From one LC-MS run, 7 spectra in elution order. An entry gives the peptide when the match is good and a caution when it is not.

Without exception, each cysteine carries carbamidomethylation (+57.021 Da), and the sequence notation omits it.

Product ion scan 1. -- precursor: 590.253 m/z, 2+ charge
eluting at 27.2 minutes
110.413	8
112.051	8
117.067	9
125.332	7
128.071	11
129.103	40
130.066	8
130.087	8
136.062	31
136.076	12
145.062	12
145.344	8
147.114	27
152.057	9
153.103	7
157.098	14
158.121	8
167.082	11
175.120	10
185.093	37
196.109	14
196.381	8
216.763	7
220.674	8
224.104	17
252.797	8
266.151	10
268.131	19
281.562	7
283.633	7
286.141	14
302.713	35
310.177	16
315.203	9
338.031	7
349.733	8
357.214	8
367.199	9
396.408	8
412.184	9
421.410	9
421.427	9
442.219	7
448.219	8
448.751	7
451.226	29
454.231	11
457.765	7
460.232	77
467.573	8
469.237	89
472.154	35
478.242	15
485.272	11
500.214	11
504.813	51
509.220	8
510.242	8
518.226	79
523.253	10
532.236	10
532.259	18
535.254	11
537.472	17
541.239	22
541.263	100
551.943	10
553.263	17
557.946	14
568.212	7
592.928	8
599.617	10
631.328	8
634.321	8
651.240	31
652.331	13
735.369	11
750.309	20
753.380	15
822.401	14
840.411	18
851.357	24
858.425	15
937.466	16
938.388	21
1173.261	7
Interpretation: GSPSTVS(+79.97)SSYK
Certainty: tentative
Lower-ranked matches: GSPSTVSSS(+79.97)YK [doubtful]; GSPSTVSS(+79.97)SYK [doubtful]
Taxon: Homo sapiens
Labelled peaks (top candidate): 147.114: y1; 310.177: y2; 651.240: y5; 750.309: y6; 851.357: y7; 938.388: y8; 518.226: y9++; 145.062: b2; 129.103: y1-H2O; 130.087: y1-NH3; 553.263: y5-H3PO4; 652.331: y6-H3PO4; 753.380: y7-H3PO4; 840.411: y8-H3PO4; 937.466: y9-H3PO4; 469.237: y9-H3PO4++; 509.220: y9-H2O++; 224.104: b3-H2O; 412.184: b5-H2O; 117.067: a2; 541.263: prec-H3PO4++; 268.131: internal PST-H2O; 286.141: internal PST; 136.076: Y immonium

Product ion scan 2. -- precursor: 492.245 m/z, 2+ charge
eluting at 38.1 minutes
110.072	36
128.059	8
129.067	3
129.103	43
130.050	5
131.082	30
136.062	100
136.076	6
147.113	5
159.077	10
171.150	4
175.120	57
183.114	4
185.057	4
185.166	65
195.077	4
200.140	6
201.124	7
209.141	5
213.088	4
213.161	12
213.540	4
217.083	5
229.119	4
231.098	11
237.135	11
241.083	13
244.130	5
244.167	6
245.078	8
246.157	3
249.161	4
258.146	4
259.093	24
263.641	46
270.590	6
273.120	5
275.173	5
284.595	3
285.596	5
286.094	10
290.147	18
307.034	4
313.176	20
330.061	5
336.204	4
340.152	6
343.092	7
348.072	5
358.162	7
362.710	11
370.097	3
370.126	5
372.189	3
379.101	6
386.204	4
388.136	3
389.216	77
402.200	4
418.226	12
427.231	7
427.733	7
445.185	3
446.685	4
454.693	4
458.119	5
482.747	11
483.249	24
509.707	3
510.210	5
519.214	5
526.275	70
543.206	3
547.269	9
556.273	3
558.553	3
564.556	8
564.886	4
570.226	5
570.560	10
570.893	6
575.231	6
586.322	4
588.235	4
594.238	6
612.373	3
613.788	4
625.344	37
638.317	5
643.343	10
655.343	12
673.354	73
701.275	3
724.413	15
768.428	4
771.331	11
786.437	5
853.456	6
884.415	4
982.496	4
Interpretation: VISS(+79.97)IEQK
Certainty: leaning
Lower-ranked matches: VIS(+79.97)SIEQK [doubtful]
Labelled peaks (top candidate): 147.113: y1; 275.173: y2; 771.331: y6; 884.415: y7; 213.161: b2; 129.103: y1-H2O; 258.146: y2-NH3; 386.204: y3-H2O; 586.322: y5-H3PO4; 673.354: y6-H3PO4; 786.437: y7-H3PO4; 185.166: a2

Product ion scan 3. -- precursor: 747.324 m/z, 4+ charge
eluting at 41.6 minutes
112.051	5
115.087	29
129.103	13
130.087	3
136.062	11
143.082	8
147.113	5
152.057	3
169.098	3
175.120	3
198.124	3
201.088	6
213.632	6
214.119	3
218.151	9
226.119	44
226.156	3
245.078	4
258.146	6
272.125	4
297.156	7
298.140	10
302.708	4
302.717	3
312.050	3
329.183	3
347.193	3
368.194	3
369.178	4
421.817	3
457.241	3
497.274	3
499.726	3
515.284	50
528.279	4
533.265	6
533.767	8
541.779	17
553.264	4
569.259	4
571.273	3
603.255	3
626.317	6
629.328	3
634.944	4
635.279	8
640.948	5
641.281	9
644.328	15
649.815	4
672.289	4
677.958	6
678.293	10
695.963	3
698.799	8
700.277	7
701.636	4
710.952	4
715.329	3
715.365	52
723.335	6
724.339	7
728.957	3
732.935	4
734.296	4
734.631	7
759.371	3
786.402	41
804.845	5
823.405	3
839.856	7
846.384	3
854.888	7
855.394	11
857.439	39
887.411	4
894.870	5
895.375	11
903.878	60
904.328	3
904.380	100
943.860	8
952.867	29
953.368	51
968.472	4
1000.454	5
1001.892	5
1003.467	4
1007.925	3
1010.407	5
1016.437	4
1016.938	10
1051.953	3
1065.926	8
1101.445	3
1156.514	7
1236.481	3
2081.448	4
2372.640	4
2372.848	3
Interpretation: KAEGAATEEEGT(+79.97)PKES(+79.97)EPQAAAEPAEAK
Certainty: fairly confident
Lower-ranked matches: KAEGAAT(+79.97)EEEGTPKES(+79.97)EPQAAAEPAEAK [doubtful]
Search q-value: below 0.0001; Taxon: Homo sapiens
Labelled peaks (top candidate): 147.113: y1; 218.151: y2; 347.193: y3; 515.284: y5; 258.146: y5++; 644.328: y6; 715.365: y7; 786.402: y8; 857.439: y9; 541.779: y11++; 329.183: b3; 457.241: b5; 528.279: b6; 629.328: b7; 887.411: b9; 804.845: b15++; 952.867: b17++; 734.296: b20+++; 129.103: y1-H2O; 130.087: y1-NH3; 497.274: y5-H2O; 626.317: y6-H2O; 968.472: y10-NH3; 533.265: y11-NH3++; 368.194: b4-H2O; 369.178: b4-NH3; 499.726: b10-H2O++; 1156.514: b12-H3PO4; 903.878: b17-H3PO4++; 943.860: b17-H2O++; 1051.953: b20-H3PO4++; 115.087: internal AA-CO; 143.082: internal AA; 169.098: internal PA; 198.124: internal PQ-CO; 201.088: internal AE; 214.119: internal AAA; 226.119: internal PQ; 226.156: internal PK; 272.125: internal AAE; 297.156: internal PQA; 298.140: internal AEP; 533.767: y11-NH3++ M+1; 734.631: b20+++ M+1; 904.380: b17-H3PO4++ M+1; 953.368: b17++ M+1

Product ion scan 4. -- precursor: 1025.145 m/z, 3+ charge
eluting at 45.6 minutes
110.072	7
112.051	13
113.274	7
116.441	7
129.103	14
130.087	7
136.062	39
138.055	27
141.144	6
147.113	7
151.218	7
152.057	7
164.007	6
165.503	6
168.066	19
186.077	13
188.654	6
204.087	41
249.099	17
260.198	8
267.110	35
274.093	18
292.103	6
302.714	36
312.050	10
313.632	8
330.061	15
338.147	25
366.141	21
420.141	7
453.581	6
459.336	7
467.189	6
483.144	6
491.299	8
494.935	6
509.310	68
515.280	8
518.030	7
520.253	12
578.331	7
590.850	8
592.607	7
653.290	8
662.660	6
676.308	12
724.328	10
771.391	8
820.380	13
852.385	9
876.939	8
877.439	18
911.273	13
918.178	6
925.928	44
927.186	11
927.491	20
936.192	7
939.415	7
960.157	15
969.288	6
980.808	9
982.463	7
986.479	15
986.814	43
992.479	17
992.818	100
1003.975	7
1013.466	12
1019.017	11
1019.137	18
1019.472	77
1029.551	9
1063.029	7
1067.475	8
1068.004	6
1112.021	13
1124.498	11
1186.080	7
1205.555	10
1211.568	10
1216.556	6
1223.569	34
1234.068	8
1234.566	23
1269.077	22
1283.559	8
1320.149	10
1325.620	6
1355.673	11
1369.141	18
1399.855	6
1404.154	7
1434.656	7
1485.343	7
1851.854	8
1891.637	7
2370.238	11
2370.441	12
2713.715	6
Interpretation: EHASIDAQSGAGVPNPSTSAS(+79.97)PKKS(+79.97)PPPAK
Certainty: leaning
Lower-ranked matches: EHASIDAQSGAGVPNPSTS(+79.97)ASPKKS(+79.97)PPPAK [doubtful]; EHASIDAQSGAGVPNPS(+79.97)TSASPKKS(+79.97)PPPAK [doubtful]
Taxon: Homo sapiens
Labelled peaks (top candidate): 147.113: y1; 509.310: y5; 676.308: y6; 1029.551: y9; 515.280: y9++; 820.380: y15++; 925.928: y17++; 1003.975: y19++; 1068.004: y21++; 1404.154: y28++; 267.110: b2; 338.147: b3; 653.290: b6; 724.328: b7; 852.385: b8; 939.415: b9; 1067.475: b11; 1124.498: b12; 1223.569: b13; 1434.656: b15; 129.103: y1-H2O; 130.087: y1-NH3; 578.331: y6-H3PO4; 771.391: y15-H3PO4++; 876.939: y17-H3PO4++; 1019.017: y21-H3PO4++; 249.099: b2-H2O; 204.087: b4-H2O++; 520.253: b5-H2O; 1205.555: b13-H2O; 1234.068: b25-H3PO4++; 992.479: prec-H3PO4+++; 1019.137: prec-H2O+++; 1019.472: prec-NH3+++; 110.072: H immonium; 877.439: y17-H3PO4++ M+1

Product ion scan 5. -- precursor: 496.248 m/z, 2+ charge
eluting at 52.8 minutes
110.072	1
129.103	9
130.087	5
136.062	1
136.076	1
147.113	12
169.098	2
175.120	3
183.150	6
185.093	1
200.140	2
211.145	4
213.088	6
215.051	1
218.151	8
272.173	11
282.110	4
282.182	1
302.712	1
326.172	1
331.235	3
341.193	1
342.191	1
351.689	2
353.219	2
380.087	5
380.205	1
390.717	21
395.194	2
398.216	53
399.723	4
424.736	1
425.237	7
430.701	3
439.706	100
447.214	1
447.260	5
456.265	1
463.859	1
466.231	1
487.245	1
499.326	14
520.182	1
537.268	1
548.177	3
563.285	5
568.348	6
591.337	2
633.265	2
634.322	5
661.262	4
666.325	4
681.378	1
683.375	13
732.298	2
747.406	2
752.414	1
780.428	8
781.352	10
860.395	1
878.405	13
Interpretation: LPDS(+79.97)PALAK
Certainty: confident
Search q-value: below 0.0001; Taxon: Homo sapiens
Labelled peaks: 147.113: y1; 218.151: y2; 331.235: y3; 499.326: y5; 666.325: y6; 781.352: y7; 878.405: y8; 439.706: y8++; 211.145: b2; 326.172: b3; 661.262: b6; 129.103: y1-H2O; 130.087: y1-NH3; 200.140: y2-H2O; 568.348: y6-H3PO4; 683.375: y7-H3PO4; 342.191: y7-H3PO4++; 780.428: y8-H3PO4; 860.395: y8-H2O; 390.717: y8-H3PO4++; 430.701: y8-H2O++; 395.194: b4-H3PO4; 563.285: b6-H3PO4; 747.406: b8-H3PO4; 183.150: a2; 633.265: a6; 447.260: prec-H3PO4++; 487.245: prec-H2O++; 169.098: internal PA; 185.093: internal PD-CO; 213.088: internal PD; 282.182: internal PAL; 353.219: internal PALA; 380.087: internal PDS(+79.97); 548.177: internal PDS(+79.97)PA

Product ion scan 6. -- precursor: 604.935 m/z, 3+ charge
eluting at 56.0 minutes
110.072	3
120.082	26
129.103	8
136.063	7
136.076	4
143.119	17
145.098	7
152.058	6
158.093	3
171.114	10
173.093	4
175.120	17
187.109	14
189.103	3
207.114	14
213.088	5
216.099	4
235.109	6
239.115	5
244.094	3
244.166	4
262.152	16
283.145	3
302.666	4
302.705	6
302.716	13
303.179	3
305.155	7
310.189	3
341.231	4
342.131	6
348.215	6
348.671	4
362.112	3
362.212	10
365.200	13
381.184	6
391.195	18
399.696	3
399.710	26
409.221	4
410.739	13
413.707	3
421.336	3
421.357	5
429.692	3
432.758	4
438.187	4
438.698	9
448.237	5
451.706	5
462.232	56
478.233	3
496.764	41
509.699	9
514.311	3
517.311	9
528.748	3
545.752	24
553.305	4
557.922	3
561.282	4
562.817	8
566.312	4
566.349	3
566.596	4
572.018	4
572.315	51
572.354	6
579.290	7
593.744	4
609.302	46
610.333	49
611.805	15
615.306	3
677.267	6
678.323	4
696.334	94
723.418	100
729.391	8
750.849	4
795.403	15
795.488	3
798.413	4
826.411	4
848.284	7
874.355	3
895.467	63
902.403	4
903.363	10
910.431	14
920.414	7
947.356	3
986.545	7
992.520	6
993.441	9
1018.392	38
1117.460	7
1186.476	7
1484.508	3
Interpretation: AVTHTS(+79.97)PEDVSFAESR
Certainty: leaning
Lower-ranked matches: AVTHT(+79.97)SPEDVSFAESR [doubtful]
Taxon: Homo sapiens
Labelled peaks (top candidate): 175.120: y1; 262.152: y2; 391.195: y3; 462.232: y4; 609.302: y5; 305.155: y5++; 696.334: y6; 348.671: y6++; 795.403: y7; 910.431: y8; 171.114: b2; 409.221: b4; 677.267: b6; 903.363: b8; 1018.392: b9; 509.699: b9++; 1117.460: b10; 158.093: y1-NH3; 678.323: y6-H2O; 579.290: b6-H3PO4; 920.414: b9-H3PO4; 1186.476: b11-H2O; 593.744: b11-H2O++; 143.119: a2; 244.166: a3; 342.131: internal PED; 110.072: H immonium; 120.082: F immonium

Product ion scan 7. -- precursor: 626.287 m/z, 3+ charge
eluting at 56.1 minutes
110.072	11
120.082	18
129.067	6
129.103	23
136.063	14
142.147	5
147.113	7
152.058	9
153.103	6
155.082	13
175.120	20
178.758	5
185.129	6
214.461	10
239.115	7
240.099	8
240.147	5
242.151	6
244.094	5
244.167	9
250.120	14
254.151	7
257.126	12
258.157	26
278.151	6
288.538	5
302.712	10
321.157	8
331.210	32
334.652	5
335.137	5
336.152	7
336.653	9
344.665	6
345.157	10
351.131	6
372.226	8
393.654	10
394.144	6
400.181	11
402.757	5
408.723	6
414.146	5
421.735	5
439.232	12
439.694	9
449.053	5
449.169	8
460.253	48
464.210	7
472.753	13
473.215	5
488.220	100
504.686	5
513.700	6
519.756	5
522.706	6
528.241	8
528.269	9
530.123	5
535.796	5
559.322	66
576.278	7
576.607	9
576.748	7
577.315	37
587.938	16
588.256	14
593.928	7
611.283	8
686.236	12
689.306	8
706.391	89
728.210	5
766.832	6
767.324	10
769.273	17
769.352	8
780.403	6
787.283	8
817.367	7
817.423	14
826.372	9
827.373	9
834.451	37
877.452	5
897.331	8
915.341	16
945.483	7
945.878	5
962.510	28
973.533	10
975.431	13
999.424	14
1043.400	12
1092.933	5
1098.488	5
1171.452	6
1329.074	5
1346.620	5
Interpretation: RTS(+79.97)M(+15.99)GGTQQQFVEGVR
Certainty: fairly confident
Lower-ranked matches: RT(+79.97)SM(+15.99)GGTQQQFVEGVR [doubtful]
Taxon: Homo sapiens
Labelled peaks (top candidate): 175.120: y1; 331.210: y3; 460.253: y4; 559.322: y5; 706.391: y6; 834.451: y7; 962.510: y8; 258.157: b2; 686.236: b6; 787.283: b7; 394.144: b7++; 915.341: b8; 1043.400: b9; 1171.452: b10; 817.423: y7-NH3; 408.723: y7-H2O++; 945.483: y8-NH3; 472.753: y8-H2O++; 240.147: b2-H2O; 588.256: b6-H3PO4; 689.306: b7-H3PO4; 769.273: b7-H2O; 345.157: b7-H3PO4++; 817.367: b8-H3PO4; 897.331: b8-H2O; 449.169: b8-H2O++; 473.215: b9-H3PO4++; 257.126: internal QQ; 120.082: F immonium

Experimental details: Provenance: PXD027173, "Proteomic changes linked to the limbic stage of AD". The sample was taken from Homo sapiens. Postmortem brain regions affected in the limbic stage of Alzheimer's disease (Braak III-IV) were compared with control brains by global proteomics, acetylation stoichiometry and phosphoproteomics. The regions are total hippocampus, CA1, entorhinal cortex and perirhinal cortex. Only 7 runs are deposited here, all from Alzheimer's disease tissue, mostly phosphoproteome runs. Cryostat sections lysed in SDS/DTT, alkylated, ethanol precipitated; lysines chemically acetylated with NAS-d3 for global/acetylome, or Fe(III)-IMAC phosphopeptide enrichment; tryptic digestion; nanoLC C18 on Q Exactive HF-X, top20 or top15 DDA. Recorded for this sample: material: brain tissue, perirhinal cortex; clinical group: Alzheimer's disease (Braak stage III-IV); extract: Fe(III)-IMAC phosphopeptide enrichment. Digestion of the proteins employed trypsin. Fragmentation method: HCD.